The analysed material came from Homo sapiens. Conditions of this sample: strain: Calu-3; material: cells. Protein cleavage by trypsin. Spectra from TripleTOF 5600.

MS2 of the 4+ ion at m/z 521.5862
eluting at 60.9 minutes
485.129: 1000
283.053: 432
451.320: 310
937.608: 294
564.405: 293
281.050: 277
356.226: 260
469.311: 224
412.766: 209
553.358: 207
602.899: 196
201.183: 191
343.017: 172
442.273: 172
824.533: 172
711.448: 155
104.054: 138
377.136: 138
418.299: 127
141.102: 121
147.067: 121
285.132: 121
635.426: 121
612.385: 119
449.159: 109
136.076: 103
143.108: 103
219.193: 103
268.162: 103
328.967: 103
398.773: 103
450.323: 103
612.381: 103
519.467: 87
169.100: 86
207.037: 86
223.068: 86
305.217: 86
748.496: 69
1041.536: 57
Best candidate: [iTRAQ8plex]-HLGVILPAVMLALK[iTRAQ8plex] - 0.99
Modified residues: an iTRAQ 8-plex tag on the N-terminus and an iTRAQ 8-plex tag on K14
Molecular formula: C84[13C]14H171N23[15N]2O21S
Precursor mass error: -2.7 ppm
Intensity explained: 32%
Cleavages seen: 8 of 13
From protein: Stalled ribosome sensor GCN1 (GCN1, Q92616)
Protein positions: 2108-2121
Taxon: Homo sapiens
Observed mass: 2082.316 Da
Order not shown by the fragments: L2-G3, P7-A8, V9-A12
Assigned peaks:
451.320  y1
564.405  y2
442.273  b1
612.381  b3
711.448  b4
356.226  b4^2
824.533  b5
412.766  b5^2
469.311  b6^2
553.358  b8^2
104.054  imm(M)